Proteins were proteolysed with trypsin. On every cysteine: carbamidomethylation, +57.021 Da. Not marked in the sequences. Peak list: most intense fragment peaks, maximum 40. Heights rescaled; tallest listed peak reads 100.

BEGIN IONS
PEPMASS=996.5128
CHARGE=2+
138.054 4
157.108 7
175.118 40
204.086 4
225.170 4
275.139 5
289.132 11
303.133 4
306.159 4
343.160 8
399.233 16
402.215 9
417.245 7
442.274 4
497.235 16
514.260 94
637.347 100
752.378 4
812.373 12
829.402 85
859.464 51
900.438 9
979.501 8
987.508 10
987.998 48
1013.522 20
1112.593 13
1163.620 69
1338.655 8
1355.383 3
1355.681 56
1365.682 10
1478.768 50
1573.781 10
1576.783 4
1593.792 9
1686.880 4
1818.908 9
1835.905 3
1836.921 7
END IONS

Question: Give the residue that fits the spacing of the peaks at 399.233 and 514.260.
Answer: Gap: 115.027 | Match: aspartate (D) | Residue mass: 115.027

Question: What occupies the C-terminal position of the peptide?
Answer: R, arginine.

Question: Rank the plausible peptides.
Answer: RLEDLSDAIVQDFALMR [0.99]

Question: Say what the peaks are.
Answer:
157.108 y1-H2O
175.118 y1
289.132 y2-NH3
306.159 y2
343.160 int VQD
399.233 b3
402.215 y3-NH3
497.235 b4-NH3
514.260 b4
637.347 y5
752.378 y6
812.373 b7-NH3
829.402 b7
900.438 b8
979.501 y8
987.508 precursor-H2O++
987.998 precursor-NH3++
1013.522 b9
1112.593 b10
1163.620 y10
1338.655 b12-NH3
1355.681 b12
1365.682 y12
1478.768 y13
1573.781 b14
1593.792 y14
1835.905 y16
1836.921 y16 13C

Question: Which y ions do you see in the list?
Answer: y1, y2, y5, y6, y8, y10, y12, y13, y14 and y16.

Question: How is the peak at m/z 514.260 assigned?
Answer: The ion b4 gives the peak at m/z 514.260; it corresponds to the first 4 residues (RLED), charge 1+.

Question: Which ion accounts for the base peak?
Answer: m/z 637.347 is y5: the last 5 residues (FALMR), charge 1+.

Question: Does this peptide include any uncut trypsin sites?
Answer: After R1; 1 in total.